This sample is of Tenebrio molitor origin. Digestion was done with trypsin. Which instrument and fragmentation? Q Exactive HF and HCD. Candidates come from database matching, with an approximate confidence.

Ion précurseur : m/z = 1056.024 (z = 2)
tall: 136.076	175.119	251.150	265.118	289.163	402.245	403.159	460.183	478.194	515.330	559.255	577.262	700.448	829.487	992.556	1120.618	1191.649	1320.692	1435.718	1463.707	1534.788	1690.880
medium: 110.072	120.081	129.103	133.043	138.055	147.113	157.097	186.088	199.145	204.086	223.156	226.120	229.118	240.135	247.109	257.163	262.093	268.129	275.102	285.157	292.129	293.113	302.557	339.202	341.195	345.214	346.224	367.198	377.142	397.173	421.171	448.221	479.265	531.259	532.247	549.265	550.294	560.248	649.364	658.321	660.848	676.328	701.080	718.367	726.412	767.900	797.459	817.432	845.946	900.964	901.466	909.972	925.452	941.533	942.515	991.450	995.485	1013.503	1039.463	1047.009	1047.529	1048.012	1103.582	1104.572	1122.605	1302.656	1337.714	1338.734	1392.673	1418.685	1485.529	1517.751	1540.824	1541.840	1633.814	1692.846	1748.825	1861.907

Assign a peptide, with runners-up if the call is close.
- EYQGVVDEAQYEK[Carbamidomethyl]LLNR (confidence 0.85)

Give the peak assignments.
y1 175.119, y2 289.163, y3 402.245, y4 515.330, y5 700.448, y6 829.487, y7 992.556, y8 1120.618, y9 1191.649, y10 1320.692, y10(2+) 660.848, y11 1435.718, y11(2+) 718.367, y12 1534.788, y12(2+) 767.900, y13(2+) 817.432, y14 1690.880, y14(2+) 845.946, y15(2+) 909.972, b2 293.113, b3 421.171, b4 478.194, b5 577.262, b6 676.328, b9 991.450, y8-NH3 1103.582, y11-NH3 1418.685, y12-NH3 1517.751, y15-H2O(2+) 900.964, y15-NH3(2+) 901.466, b2-H2O 275.102, b3-H2O 403.159, b4-H2O 460.183, b5-H2O 559.255, b6-H2O 658.321, a2 265.118, a5 549.265, prec-H2O(2+) 1047.009, int GV-CO 129.103, int GV 157.097, int QG 186.088, int VV 199.145, int QGV 285.157, int YQ 292.129, int YQGV 448.221, Y immonium 136.076